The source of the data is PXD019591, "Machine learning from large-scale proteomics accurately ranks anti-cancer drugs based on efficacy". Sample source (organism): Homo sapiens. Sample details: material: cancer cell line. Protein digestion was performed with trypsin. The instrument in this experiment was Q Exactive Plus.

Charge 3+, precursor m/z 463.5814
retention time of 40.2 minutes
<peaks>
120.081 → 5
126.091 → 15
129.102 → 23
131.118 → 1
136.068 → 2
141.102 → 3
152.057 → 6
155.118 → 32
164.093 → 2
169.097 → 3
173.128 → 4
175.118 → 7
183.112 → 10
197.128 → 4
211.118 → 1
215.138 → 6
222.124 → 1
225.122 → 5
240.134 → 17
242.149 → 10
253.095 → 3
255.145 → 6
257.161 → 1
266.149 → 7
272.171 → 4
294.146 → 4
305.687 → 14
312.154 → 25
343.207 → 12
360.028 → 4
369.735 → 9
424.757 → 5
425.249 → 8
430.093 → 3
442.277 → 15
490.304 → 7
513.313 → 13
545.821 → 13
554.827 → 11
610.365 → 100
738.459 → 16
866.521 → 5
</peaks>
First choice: S[Phospho]LEIQKPAVAPR
Confidence: 0.99
Modifications: phosphorylation on S1; Elemental formula: C58H102N17O20P; Mass error: -0.1 ppm; Share of listed intensity explained: 66%; Stretches of unproven order: S1-L2
Annotated peaks: 175.118 y1; 272.171 y2; 343.207 y3; 442.277 y4; 513.313 y5; 257.161 y5++; 610.365 y6; 305.687 y6++; 738.459 y7; 369.735 y7++; 866.521 y8; 490.304 y9++; 554.827 y10++; 255.145 y2-NH3; 425.249 y4-NH3; 545.821 y10-H2O++; 183.112 b2-H3PO4; 312.154 b3-H3PO4; 253.095 a2; 141.102 internal-PA-CO; 169.097 internal-PA; 242.149 internal-IQ